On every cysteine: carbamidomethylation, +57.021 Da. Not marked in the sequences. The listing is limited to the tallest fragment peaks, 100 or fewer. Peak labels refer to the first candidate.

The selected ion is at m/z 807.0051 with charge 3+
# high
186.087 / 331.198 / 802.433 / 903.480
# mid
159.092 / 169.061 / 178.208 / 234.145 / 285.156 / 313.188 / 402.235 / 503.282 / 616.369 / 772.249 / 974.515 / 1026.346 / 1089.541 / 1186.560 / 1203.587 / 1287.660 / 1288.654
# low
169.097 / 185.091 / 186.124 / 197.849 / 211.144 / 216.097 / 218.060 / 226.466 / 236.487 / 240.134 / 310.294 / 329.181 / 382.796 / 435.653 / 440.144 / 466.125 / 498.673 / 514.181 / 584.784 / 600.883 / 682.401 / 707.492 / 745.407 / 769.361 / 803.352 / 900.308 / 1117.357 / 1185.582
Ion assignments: 234.15: y2, 331.20: y3, 402.24: y4, 503.28: y5, 616.37: y6, 745.41: y7, 802.43: y8, 903.48: y9, 974.52: y10, 1089.54: y11, 1203.59: y12, 186.09: b2, 285.16: b3, 772.25: b7, 900.31: b8, 1117.36: b10, 313.19: y3-18, 1185.58: y12-18, 1186.56: y12-17, 169.06: b2-17, 169.10: int(AP), 185.09: int(PS), 218.06: int(GC)
Candidate peptides:
- ANVSAEFQGCVNDATGEITAPSK + an iron(III) ion in place of three protons (+52.911 Da) (site open) [90%]
Protein match: Beta-1,3-glucanase-like protein Glycoside hydrolase family 64 (Fjoh_4176, A5FC90)
Organism: Flavobacterium johnsoniae

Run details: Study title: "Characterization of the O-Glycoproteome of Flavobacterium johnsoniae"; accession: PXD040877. The sample comes from Flavobacterium johnsoniae UW101. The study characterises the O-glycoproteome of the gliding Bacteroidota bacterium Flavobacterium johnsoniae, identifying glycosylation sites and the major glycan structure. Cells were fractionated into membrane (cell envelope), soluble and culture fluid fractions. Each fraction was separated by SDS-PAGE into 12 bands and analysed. Experimental condition: strain: UW101; extract: SDS-PAGE gel bands, trypsin digest. Proteolytic enzyme: trypsin. For these measurements the instrument was Orbitrap Fusion Lumos.